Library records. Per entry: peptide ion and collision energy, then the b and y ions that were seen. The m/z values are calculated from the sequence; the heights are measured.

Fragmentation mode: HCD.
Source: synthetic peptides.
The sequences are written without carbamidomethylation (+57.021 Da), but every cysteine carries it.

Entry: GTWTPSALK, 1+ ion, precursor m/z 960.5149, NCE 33
m/z = 147.1128 abundance = 30 ann = y1
m/z = 159.0764 abundance = 30 ann = b2
m/z = 260.1969 abundance = 50 ann = y2
m/z = 331.2340 abundance = 80 ann = y3
m/z = 345.1557 abundance = 40 ann = b3
m/z = 418.2660 abundance = 50 ann = y4
m/z = 446.2034 abundance = 110 ann = b4
m/z = 515.3188 abundance = 999 ann = y5
m/z = 616.3665 abundance = 150 ann = y6
m/z = 701.3253 abundance = 40 ann = b7
m/z = 802.4457 abundance = 60 ann = y7
m/z = 814.4094 abundance = 40 ann = b8

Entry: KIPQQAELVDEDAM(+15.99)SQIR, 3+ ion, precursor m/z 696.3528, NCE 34
m/z = 175.1190 abundance = 775 ann = y1
m/z = 242.1863 abundance = 239 ann = b2
m/z = 288.2030 abundance = 343 ann = y2
m/z = 333.7003 abundance = 104 ann = b6++
m/z = 398.2216 abundance = 75 ann = b7++
m/z = 416.2616 abundance = 164 ann = y3
m/z = 454.7636 abundance = 119 ann = b8++
m/z = 467.2976 abundance = 75 ann = b4
m/z = 503.2936 abundance = 999 ann = y4
m/z = 504.2979 abundance = 134 ann = b9++
m/z = 650.3290 abundance = 462 ann = y5
m/z = 666.3933 abundance = 119 ann = b6
m/z = 721.3661 abundance = 552 ann = y6
m/z = 795.4359 abundance = 760 ann = b7
m/z = 836.3931 abundance = 507 ann = y7
m/z = 908.5200 abundance = 775 ann = b8
m/z = 965.4357 abundance = 224 ann = y8
m/z = 1007.5884 abundance = 134 ann = b9
m/z = 1080.4626 abundance = 537 ann = y9
m/z = 1122.6154 abundance = 104 ann = b10
m/z = 1179.5310 abundance = 119 ann = y10

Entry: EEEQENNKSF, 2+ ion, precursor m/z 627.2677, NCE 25
m/z = 166.0863 abundance = 939 ann = y1
m/z = 253.1183 abundance = 999 ann = y2
m/z = 259.0925 abundance = 390 ann = b2
m/z = 381.2133 abundance = 300 ann = y3
m/z = 495.2562 abundance = 310 ann = y4
m/z = 544.7281 abundance = 170 ann = b9++
m/z = 609.2991 abundance = 509 ann = y5
m/z = 738.3417 abundance = 579 ann = y6
m/z = 866.4003 abundance = 440 ann = y7
m/z = 873.3221 abundance = 120 ann = b7
m/z = 995.4429 abundance = 629 ann = y8
m/z = 1088.4491 abundance = 210 ann = b9

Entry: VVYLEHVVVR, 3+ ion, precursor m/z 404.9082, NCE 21
m/z = 175.1190 abundance = 10 ann = y1
m/z = 199.1441 abundance = 110 ann = b2
m/z = 305.1952 abundance = 30 ann = y5++
m/z = 369.7165 abundance = 50 ann = y6++
m/z = 373.2558 abundance = 30 ann = y3
m/z = 426.2585 abundance = 90 ann = y7++
m/z = 472.3242 abundance = 40 ann = y4
m/z = 507.7902 abundance = 999 ann = y8++
m/z = 557.3244 abundance = 210 ann = y9++
m/z = 609.3831 abundance = 50 ann = y5
m/z = 738.4257 abundance = 60 ann = y6
m/z = 851.5098 abundance = 10 ann = y7

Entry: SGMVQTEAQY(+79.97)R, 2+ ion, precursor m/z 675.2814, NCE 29
m/z = 175.1190 abundance = 90 ann = y1
m/z = 276.1013 abundance = 679 ann = b3
m/z = 375.1697 abundance = 210 ann = b4
m/z = 418.1486 abundance = 60 ann = y2
m/z = 488.2002 abundance = 30 ann = y7++
m/z = 503.2282 abundance = 70 ann = b5
m/z = 537.7344 abundance = 80 ann = y8++
m/z = 546.2072 abundance = 140 ann = y3
m/z = 604.2759 abundance = 20 ann = b6
m/z = 617.2443 abundance = 410 ann = y4
m/z = 746.2869 abundance = 270 ann = y5
m/z = 847.3346 abundance = 999 ann = y6
m/z = 975.3931 abundance = 170 ann = y7
m/z = 1074.4615 abundance = 270 ann = y8

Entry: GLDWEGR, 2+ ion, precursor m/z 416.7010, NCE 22
m/z = 171.1128 abundance = 320 ann = b2
m/z = 232.1404 abundance = 90 ann = y2
m/z = 286.1397 abundance = 110 ann = b3
m/z = 331.6483 abundance = 80 ann = y5++
m/z = 361.1830 abundance = 170 ann = y3
m/z = 388.1903 abundance = 30 ann = y6++
m/z = 547.2623 abundance = 320 ann = y4
m/z = 662.2892 abundance = 999 ann = y5

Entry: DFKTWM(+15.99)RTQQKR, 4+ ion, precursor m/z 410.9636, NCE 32
m/z = 175.1190 abundance = 743 ann = y1
m/z = 263.1026 abundance = 70 ann = b2
m/z = 303.2139 abundance = 232 ann = y2
m/z = 330.6930 abundance = 46 ann = y5++
m/z = 383.8697 abundance = 186 ann = y8+++
m/z = 408.7436 abundance = 256 ann = y6++
m/z = 417.5523 abundance = 349 ann = y9+++
m/z = 431.2725 abundance = 209 ann = y3
m/z = 460.2506 abundance = 883 ann = y10+++
m/z = 482.2613 abundance = 743 ann = y7++
m/z = 492.2453 abundance = 116 ann = b4
m/z = 509.2734 abundance = 186 ann = y11+++
m/z = 559.3311 abundance = 46 ann = y4
m/z = 575.3009 abundance = 720 ann = y8++
m/z = 625.8248 abundance = 999 ann = y9++
m/z = 660.3787 abundance = 70 ann = y5
m/z = 689.8723 abundance = 93 ann = y10++

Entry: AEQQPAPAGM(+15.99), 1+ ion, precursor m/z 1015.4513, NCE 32
m/z = 166.0532 abundance = 10 ann = y1
m/z = 201.0870 abundance = 30 ann = b2
m/z = 223.0747 abundance = 120 ann = y2
m/z = 294.1118 abundance = 40 ann = y3
m/z = 329.1456 abundance = 70 ann = b3
m/z = 391.1646 abundance = 999 ann = y4
m/z = 457.2041 abundance = 90 ann = b4
m/z = 462.2017 abundance = 50 ann = y5
m/z = 554.2569 abundance = 40 ann = b5
m/z = 559.2545 abundance = 470 ann = y6
m/z = 625.2940 abundance = 80 ann = b6
m/z = 687.3130 abundance = 20 ann = y7

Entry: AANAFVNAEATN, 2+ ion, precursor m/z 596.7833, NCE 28
m/z = 133.0608 abundance = 999 ann = y1
m/z = 143.0815 abundance = 70 ann = b2
m/z = 234.1084 abundance = 529 ann = y2
m/z = 257.1244 abundance = 260 ann = b3
m/z = 305.1456 abundance = 150 ann = y3
m/z = 328.1616 abundance = 260 ann = b4
m/z = 434.1881 abundance = 100 ann = y4
m/z = 475.2299 abundance = 220 ann = b5
m/z = 505.2253 abundance = 60 ann = y5
m/z = 574.2984 abundance = 180 ann = b6
m/z = 619.2682 abundance = 150 ann = y6
m/z = 688.3413 abundance = 70 ann = b7
m/z = 718.3366 abundance = 60 ann = y7
m/z = 759.3784 abundance = 110 ann = b8
m/z = 865.4050 abundance = 110 ann = y8
m/z = 888.4210 abundance = 100 ann = b9
m/z = 936.4421 abundance = 20 ann = y9
m/z = 959.4581 abundance = 90 ann = b10
m/z = 1060.5059 abundance = 60 ann = b11

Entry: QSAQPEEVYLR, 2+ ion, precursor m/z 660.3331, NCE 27
m/z = 175.1190 abundance = 30 ann = y1
m/z = 216.0979 abundance = 100 ann = b2
m/z = 287.1350 abundance = 230 ann = b3
m/z = 288.2030 abundance = 20 ann = y2
m/z = 415.1936 abundance = 120 ann = b4
m/z = 451.2664 abundance = 80 ann = y3
m/z = 453.2400 abundance = 190 ann = y7++
m/z = 517.2693 abundance = 10 ann = y8++
m/z = 550.3348 abundance = 50 ann = y4
m/z = 679.3774 abundance = 50 ann = y5
m/z = 808.4199 abundance = 40 ann = y6
m/z = 905.4727 abundance = 999 ann = y7
m/z = 1033.5312 abundance = 100 ann = y8
m/z = 1104.5684 abundance = 130 ann = y9
m/z = 1191.6005 abundance = 40 ann = y10

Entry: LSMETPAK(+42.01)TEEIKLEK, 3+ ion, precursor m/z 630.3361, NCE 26
m/z = 147.1128 abundance = 60 ann = y1
m/z = 201.1234 abundance = 180 ann = b2
m/z = 276.1554 abundance = 20 ann = y2
m/z = 389.2395 abundance = 50 ann = y3
m/z = 461.2065 abundance = 40 ann = b4
m/z = 495.2793 abundance = 10 ann = y8++
m/z = 517.3344 abundance = 40 ann = y4
m/z = 562.2542 abundance = 20 ann = b5
m/z = 580.3321 abundance = 10 ann = y9++
m/z = 615.8506 abundance = 40 ann = y10++
m/z = 664.3770 abundance = 999 ann = y11++
m/z = 714.9009 abundance = 659 ann = y12++
m/z = 779.4222 abundance = 450 ann = y13++
m/z = 844.9424 abundance = 729 ann = y14++
m/z = 888.4584 abundance = 779 ann = y15++
m/z = 989.5513 abundance = 120 ann = y8
m/z = 1159.6569 abundance = 40 ann = y9
m/z = 1327.7467 abundance = 120 ann = y11